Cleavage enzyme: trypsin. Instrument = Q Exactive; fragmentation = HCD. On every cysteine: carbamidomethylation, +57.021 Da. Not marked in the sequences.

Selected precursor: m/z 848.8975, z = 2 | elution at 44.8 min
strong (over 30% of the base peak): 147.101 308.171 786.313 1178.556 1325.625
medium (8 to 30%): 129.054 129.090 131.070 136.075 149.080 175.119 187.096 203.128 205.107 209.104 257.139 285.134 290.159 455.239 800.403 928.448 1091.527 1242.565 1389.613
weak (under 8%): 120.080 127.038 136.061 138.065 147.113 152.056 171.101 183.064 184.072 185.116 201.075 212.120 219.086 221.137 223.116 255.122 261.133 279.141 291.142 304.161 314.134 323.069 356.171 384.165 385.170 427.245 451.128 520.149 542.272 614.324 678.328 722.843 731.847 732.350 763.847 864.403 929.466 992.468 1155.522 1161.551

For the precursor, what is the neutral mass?
Multiplying (m/z − 1.00728) by 2 gives a neutral mass of 1695.780 Da.

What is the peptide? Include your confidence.
VAHFSYQWNLM(+15.99)ER, 99%

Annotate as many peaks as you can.
  120.080 immonium F
  136.075 immonium Y
  175.119 y1+
  290.159 b3-H2O+
  304.161 y2+
  308.171 b3+
  356.171 int. AHF
  427.245 a4+
  455.239 b4+
  542.272 b5+
  614.324 y5-CH4SO+
  678.328 y5+
  731.847 y11-CH4SO++
  732.350 y11-CH4SO++ iso1
  763.847 y11++
  800.403 y6-CH4SO+
  864.403 y6+
  992.468 y7+
  1091.527 y8-CH4SO+
  1155.522 y8+
  1178.556 y9-CH4SO+
  1242.565 y9+
  1325.625 y10-CH4SO+
  1389.613 y10+

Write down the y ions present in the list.
y1, y2, y5, y6, y7, y8, y9, y10 and y11.

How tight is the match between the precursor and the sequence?
The expected m/z is 848.8987, making the error -1.4 ppm.

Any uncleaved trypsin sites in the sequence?
Zero missed sites.